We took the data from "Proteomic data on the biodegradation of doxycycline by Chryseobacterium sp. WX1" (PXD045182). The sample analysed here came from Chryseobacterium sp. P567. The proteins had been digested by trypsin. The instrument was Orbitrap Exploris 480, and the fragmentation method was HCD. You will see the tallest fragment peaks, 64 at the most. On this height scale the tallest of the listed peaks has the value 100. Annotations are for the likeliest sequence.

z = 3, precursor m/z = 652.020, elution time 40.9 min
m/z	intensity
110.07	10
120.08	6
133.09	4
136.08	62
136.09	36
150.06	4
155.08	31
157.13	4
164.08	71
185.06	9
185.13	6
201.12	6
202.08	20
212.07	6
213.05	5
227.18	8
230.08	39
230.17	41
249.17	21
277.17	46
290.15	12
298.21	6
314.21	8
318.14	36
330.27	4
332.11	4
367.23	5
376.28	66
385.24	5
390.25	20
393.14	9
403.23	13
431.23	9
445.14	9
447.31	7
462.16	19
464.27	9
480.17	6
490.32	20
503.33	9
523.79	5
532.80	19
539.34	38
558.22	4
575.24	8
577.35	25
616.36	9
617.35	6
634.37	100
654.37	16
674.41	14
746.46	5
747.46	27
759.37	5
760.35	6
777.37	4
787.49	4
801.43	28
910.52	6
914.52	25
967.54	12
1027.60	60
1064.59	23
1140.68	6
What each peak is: y1 at 376.28; y2 at 490.32; y3 at 577.35; y4 at 634.37; y5 at 747.46; y6 at 910.52; y7 at 967.54; y8 at 1064.59; y8++ at 532.80; b2 at 230.08; b3 at 393.14; b4 at 480.17; b7 at 777.37; y4-H2O at 616.36; y4-NH3 at 617.35; y8-H2O++ at 523.79; b2-H2O at 212.07; b2-NH3 at 213.05; b4-H2O at 462.16; b5-H2O at 575.24; b7-H2O at 759.37; b7-NH3 at 760.35; int PG at 155.08; int LA-CO at 157.13; int LA at 185.13; int SL at 201.12; int LL at 227.18; int LLA at 298.21; int SLL at 314.21; int PGY at 318.14; int SLLA at 385.24; int IPGY at 431.23; immonium Y at 136.08; intact tag at 230.17
Matches:
#1 DNYSLLAIPGYLGSNK[+229.1629] (prob. 0.50)
#2 DNYSILAIPGYLGSNK[+229.1629] (prob. 0.50)
Neutral mass: 1953.038 Da